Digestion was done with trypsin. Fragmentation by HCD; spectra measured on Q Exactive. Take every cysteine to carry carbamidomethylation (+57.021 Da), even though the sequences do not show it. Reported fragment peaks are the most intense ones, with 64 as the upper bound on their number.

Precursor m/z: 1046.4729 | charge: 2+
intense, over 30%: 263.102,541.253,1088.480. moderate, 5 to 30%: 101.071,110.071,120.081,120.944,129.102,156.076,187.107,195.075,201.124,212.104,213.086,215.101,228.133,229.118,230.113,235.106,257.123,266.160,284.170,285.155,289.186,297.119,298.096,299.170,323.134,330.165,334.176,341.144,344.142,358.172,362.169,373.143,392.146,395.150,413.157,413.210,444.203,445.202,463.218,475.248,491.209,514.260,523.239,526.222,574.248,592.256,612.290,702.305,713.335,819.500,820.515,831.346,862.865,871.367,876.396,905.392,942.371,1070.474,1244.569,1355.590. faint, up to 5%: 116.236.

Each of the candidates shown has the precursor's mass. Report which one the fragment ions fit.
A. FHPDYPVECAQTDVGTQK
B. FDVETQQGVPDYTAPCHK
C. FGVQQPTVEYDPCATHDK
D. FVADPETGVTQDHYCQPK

Option B. Match counts for b and y ions: 0 for A, 13 for B, 0 for C and 0 for D.

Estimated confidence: 0.99
Marked peaks:
284.170	y2
444.203	y3
541.253	y4
612.290	y5
713.335	y6
876.396	y7
1088.480	y9
1244.569	y11
263.102	b2
362.169	b3
491.209	b4
592.256	b5
905.392	b8
129.102	y1-H2O
266.160	y2-H2O
523.239	y4-H2O
1070.474	y9-H2O
1355.590	y12-NH3
574.248	b5-H2O
702.305	b6-H2O
831.346	b7-NH3
235.106	a2
334.176	a3
463.218	a4
187.107	DV-CO internal
201.124	VE-CO internal
212.104	TQ-H2O internal
213.086	PD internal
215.101	DV internal
229.118	VE internal
230.113	TQ internal
257.123	QQ internal
285.155	QGV internal
298.096	CH internal
330.165	VET internal
344.142	DVE internal
358.172	TQQ internal
395.150	PCH internal
413.210	QQGV internal
101.071	Imm-Q
110.071	Imm-H
120.081	Imm-F